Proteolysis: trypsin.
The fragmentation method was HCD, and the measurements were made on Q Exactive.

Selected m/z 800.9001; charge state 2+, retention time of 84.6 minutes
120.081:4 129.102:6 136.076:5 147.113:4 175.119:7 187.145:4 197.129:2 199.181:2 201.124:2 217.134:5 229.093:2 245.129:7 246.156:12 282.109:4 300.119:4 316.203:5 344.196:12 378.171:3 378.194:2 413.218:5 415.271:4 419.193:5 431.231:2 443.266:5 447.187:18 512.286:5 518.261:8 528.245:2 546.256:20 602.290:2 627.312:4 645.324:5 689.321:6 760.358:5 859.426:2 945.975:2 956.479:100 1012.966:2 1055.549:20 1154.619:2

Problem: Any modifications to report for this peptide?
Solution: No, none.

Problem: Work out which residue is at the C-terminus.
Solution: Arginine, written R.

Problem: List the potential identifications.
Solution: DSPFVVPVASPSGDAR
Probability correct: 99%

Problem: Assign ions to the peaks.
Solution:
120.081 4 immonium F
129.102 6 ?
136.076 5 ?
147.113 4 ?
175.119 7 y1
187.145 4 ?
197.129 2 internal-VP
199.181 2 ?
201.124 2 ?
217.134 5 internal-PF-CO
229.093 2 ?
245.129 7 internal-PF
246.156 12 y2
282.109 4 b3-H2O
300.119 4 b3
316.203 5 ?
344.196 12 internal-PFV
378.171 3 ?
378.194 2 ?
413.218 5 ?
415.271 4 ?
419.193 5 a4
431.231 2 internal-SPFV
443.266 5 internal-PFVV
447.187 18 b4
512.286 5 ?
518.261 8 a5
528.245 2 b5-H2O
546.256 20 b5
602.290 2 y6
627.312 4 b6-H2O
645.324 5 b6
689.321 6 y7
760.358 5 y8
859.426 2 y9
945.975 2 ?
956.479 100 y10
1012.966 2 ?
1055.549 20 y11
1154.619 2 y12

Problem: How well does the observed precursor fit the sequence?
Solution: m/z (calc) = 800.9019; error = -2.3 ppm.